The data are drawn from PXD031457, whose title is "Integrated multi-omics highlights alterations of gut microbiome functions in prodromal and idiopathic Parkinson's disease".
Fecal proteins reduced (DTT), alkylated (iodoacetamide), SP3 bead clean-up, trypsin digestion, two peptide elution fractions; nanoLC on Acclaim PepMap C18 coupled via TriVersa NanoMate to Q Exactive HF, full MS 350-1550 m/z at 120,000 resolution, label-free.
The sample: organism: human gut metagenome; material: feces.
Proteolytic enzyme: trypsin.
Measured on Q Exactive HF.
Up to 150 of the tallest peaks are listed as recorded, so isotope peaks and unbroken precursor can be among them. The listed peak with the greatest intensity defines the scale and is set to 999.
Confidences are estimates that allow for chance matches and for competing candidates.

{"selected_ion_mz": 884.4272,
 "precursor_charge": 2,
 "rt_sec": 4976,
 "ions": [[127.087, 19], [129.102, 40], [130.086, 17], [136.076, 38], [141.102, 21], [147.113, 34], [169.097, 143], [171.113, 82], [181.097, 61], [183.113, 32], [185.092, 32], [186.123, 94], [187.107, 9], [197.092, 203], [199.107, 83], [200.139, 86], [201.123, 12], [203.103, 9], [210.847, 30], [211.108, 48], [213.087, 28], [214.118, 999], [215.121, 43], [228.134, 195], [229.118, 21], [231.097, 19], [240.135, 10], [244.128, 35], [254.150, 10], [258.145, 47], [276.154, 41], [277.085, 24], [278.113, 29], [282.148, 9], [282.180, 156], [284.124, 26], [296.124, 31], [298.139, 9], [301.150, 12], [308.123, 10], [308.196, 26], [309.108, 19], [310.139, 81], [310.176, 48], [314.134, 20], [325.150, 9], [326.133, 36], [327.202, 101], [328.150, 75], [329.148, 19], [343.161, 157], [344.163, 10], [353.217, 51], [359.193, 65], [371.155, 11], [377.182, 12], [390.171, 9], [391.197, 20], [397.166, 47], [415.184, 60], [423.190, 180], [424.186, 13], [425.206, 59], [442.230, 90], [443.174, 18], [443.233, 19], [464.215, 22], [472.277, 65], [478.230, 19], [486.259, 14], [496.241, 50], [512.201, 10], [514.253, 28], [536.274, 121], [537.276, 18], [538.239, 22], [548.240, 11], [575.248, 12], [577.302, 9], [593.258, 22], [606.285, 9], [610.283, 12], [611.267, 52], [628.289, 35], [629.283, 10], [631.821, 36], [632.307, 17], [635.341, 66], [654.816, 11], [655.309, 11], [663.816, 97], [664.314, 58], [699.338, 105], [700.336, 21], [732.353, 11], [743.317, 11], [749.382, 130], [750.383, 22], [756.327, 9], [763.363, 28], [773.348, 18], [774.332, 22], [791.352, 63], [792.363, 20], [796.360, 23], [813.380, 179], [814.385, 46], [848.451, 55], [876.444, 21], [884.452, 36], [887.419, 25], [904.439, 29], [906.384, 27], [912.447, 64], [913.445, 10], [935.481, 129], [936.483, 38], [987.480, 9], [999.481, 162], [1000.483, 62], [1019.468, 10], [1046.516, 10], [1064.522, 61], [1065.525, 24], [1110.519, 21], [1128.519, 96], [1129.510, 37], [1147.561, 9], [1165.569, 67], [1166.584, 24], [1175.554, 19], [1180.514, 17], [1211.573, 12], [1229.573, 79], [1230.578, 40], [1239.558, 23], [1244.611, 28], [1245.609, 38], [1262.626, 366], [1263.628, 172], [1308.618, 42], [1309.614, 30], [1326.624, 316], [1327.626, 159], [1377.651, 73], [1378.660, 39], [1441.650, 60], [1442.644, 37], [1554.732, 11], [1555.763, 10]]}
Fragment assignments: [(147.113, "y1"), (276.154, "y2"), (423.190, "y3"), (536.274, "y4"), (699.338, "y5"), (813.380, "y6"), (912.447, "y7"), (999.481, "y8"), (1128.519, "y9"), (1229.573, "y10"), (1326.624, "y11"), (663.816, "y11 2+"), (1441.650, "y12"), (1554.732, "y13"), (214.118, "b2"), (327.202, "b3"), (442.230, "b4"), (129.102, "y1-H2O"), (130.086, "y1-NH3"), (258.145, "y2-H2O"), (359.193, "y3-CH4SO"), (472.277, "y4-CH4SO"), (635.341, "y5-CH4SO"), (749.382, "y6-CH4SO"), (796.360, "y6-NH3"), (848.451, "y7-CH4SO"), (935.481, "y8-CH4SO"), (1064.522, "y9-CH4SO"), (1110.519, "y9-H2O"), (1165.569, "y10-CH4SO"), (606.285, "y10-H2O 2+"), (1262.626, "y11-CH4SO"), (1308.618, "y11-H2O"), (631.821, "y11-CH4SO 2+"), (654.816, "y11-H2O 2+"), (1377.651, "y12-CH4SO"), (197.092, "b2-NH3"), (310.176, "b3-NH3"), (425.206, "b4-NH3"), (186.123, "a2"), (169.097, "int(SV-H2O)"), (171.113, "int(PT-CO)"), (181.097, "int(PT-H2O)"), (185.092, "int(DP-CO)"), (187.107, "int(SV)"), (199.107, "int(PT)"), (200.139, "int(NL-CO)"), (201.123, "int(LD-CO)"), (203.103, "int(TE-CO)"), (213.087, "int(DP)"), (228.134, "int(NL)"), (229.118, "int(LD)"), (231.097, "int(TE)"), (277.085, "int(M[+15.9949]E)"), (278.113, "int(NY)"), (296.124, "int(DPT-H2O)"), (301.150, "int(SVN)"), (310.139, "int(PTE-H2O)"), (314.134, "int(DPT)"), (328.150, "int(PTE)"), (343.161, "int(NLD)"), (377.182, "int(VNY)"), (390.171, "int(LM[+15.9949]E)"), (391.197, "int(NYL)"), (415.184, "int(PTES)"), (424.186, "int(YLM[+15.9949])"), (443.174, "int(DPTE)"), (464.215, "int(SVNY)"), (514.253, "int(PTESV)"), (538.239, "int(NYLM[+15.9949])"), (628.289, "int(PTESVN)"), (136.076, "imm Y"), (215.121, "b2 isotope"), (329.148, "int(PTE) isotope"), (344.163, "int(NLD) isotope"), (443.233, "b4 isotope"), (537.276, "y4 isotope"), (629.283, "int(PTESVN) isotope"), (655.309, "y11-H2O 2+ isotope"), (664.314, "y11 2+ isotope"), (700.336, "y5 isotope"), (750.383, "y6-CH4SO isotope"), (814.385, "y6 isotope"), (913.445, "y7 isotope"), (936.483, "y8-CH4SO isotope"), (1000.483, "y8 isotope"), (1065.525, "y9-CH4SO isotope"), (1129.510, "y9 isotope"), (1166.584, "y10-CH4SO isotope"), (1230.578, "y10 isotope"), (1263.628, "y11-CH4SO isotope"), (1309.614, "y11-H2O isotope"), (1327.626, "y11 isotope"), (1378.660, "y12-CH4SO isotope"), (1442.644, "y12 isotope")]
Best match: VNLDPTESVNYLM[+15.9949]EK
Posterior probability: 99%
Elemental formula: C76H122N18O28S
Theoretical neutral mass: 1766.8397 Da
Precursor error: +0.1 ppm
Backbone bonds with an ion: 13 of 14
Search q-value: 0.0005
Residues the ladder does not order: V1-N2